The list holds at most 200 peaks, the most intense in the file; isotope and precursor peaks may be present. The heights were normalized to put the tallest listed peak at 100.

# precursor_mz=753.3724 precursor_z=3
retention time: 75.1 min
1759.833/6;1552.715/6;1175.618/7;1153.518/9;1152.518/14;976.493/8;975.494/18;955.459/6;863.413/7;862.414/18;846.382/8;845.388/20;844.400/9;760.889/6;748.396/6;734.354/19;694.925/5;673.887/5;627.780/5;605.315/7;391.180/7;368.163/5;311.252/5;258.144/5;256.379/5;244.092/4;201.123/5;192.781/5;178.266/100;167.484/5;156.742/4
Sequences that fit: {"IGITNYEEYSLIQETIDEK": "90%"}
Modifications: none | Formula: C100H156N22O37 | Precursor error: -2.1 ppm | Cleavages seen: 7 of 18 | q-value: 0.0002 | Neutral mass: 2257.095 Da | Residues the ladder does not order: I1-N5, Y6-Y9, S10-L11, T15-I16, D17-K19
Labelled peaks: 201.123 is internal SL, 258.144 is y2-H2O, 391.180 is y3, 605.315 is y5, 734.354 is y6, 844.400 is y7-H2O, 845.388 is y7-NH3, 862.414 is y7, 863.413 is y7 iso1, 975.494 is y8, 976.493 is y8 iso1, 1152.518 is b10-H2O, 1153.518 is b10-H2O iso1, 1175.618 is y10, 1759.833 is y14

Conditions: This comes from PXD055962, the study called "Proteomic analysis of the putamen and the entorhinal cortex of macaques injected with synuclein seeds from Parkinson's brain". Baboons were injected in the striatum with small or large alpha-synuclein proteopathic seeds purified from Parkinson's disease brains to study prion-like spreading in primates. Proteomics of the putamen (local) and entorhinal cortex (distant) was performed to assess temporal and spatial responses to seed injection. Conditions of this sample: organism: Papio (baboon). Proteins were cut into peptides with trypsin. The peptide ions were fragmented by HCD; the mass spectrometer was Orbitrap Fusion Lumos.